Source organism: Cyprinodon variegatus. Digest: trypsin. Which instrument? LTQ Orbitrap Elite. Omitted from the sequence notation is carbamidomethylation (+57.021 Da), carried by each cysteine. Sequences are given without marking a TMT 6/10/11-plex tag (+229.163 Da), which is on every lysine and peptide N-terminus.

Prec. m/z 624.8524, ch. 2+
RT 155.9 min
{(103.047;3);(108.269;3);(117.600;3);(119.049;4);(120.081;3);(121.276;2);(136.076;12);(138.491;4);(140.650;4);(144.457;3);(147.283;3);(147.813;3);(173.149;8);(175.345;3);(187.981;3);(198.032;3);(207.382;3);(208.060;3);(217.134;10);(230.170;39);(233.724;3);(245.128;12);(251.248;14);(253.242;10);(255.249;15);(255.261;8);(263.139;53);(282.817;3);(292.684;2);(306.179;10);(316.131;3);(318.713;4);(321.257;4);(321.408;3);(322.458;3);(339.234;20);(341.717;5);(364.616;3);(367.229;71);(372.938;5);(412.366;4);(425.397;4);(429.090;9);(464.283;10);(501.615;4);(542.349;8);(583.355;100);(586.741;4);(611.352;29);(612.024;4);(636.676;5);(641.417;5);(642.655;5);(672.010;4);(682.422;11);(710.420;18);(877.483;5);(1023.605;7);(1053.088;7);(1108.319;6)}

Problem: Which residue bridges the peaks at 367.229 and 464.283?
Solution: The interval measures 97.054 and matches proline (P), residue mass 97.053.

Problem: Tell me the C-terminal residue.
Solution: The residue is phenylalanine (F).

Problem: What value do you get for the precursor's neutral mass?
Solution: (m/z − 1.00728) × 2 = 1247.690 Da.

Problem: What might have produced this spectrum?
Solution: HPFVYLPF
Confidence in the match: 95%
Could also be: nothing close

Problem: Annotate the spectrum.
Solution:
263.139  y2
367.229  b1
464.283  b2
611.352  b3
710.420  b4
245.128  y2-18
339.234  a1
583.355  a3
682.422  a4
120.081  F immonium
136.076  Y immonium
230.170  tag ion